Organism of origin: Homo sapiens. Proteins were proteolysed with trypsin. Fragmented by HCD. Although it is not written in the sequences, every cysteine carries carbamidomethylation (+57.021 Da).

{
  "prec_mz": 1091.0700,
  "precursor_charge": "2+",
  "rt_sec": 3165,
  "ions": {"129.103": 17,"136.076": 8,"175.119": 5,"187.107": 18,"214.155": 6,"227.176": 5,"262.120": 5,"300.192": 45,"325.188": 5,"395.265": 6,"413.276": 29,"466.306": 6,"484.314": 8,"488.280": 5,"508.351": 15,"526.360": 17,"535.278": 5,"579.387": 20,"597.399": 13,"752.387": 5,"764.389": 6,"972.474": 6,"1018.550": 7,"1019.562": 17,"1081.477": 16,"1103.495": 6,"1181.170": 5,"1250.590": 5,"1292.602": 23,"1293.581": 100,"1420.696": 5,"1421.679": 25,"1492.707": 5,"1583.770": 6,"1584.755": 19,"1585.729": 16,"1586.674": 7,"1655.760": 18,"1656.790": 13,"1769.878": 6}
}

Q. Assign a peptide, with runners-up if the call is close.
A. SVLLLAYKPMEGN[Deamidated]FEEIAR (99%)

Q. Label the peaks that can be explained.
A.
175.12 y1 +R
488.28 y4 +EIA
764.39 y6 +FE
1293.58 y11
1421.68 y12 +K
1584.76 y13 +Y
1655.76 y14 +A
187.11 b2 +SV
300.19 b3 +L
413.28 b4 +L
526.36 b5 +L
597.40 b6 +A
395.27 b4-H2O
508.35 b5-H2O
579.39 b6-H2O
227.18 internal-LL
136.08 immonium Y

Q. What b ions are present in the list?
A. b2, b3, b4, b5 and b6.

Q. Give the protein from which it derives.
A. DNA damage-binding protein 1 (DDB1, Q16531), residues 929 to 947.